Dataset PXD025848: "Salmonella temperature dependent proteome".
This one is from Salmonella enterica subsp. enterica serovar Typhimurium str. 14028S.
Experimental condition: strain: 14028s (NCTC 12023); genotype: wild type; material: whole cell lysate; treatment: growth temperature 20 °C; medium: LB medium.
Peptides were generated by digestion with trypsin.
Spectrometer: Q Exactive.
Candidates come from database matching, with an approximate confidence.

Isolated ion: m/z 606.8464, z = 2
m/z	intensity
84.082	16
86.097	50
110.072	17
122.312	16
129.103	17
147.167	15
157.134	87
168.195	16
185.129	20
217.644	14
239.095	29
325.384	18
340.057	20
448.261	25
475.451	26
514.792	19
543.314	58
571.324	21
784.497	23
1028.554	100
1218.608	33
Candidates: {"AIDELKPIGEK": 0.90}
Modified residues: none
Molecular formula: C54H93N13O18
Calculated monoisotopic mass: 1211.6762 Da
Cleavages seen: 4 of 10
Precursor neutral mass: 1211.678 Da
Ion assignments: {"y_9": 1028.554, "a_2": 157.134, "y_5": 543.314, "imm(L/I)": 86.097, "y_8-H2O^2": 448.261, "y_7": 784.497, "y_10^2": 571.324, "b_2": 185.129, "y_9^2": 514.792, "y_1-H2O": 129.103, "imm(K-NH3)": 84.082}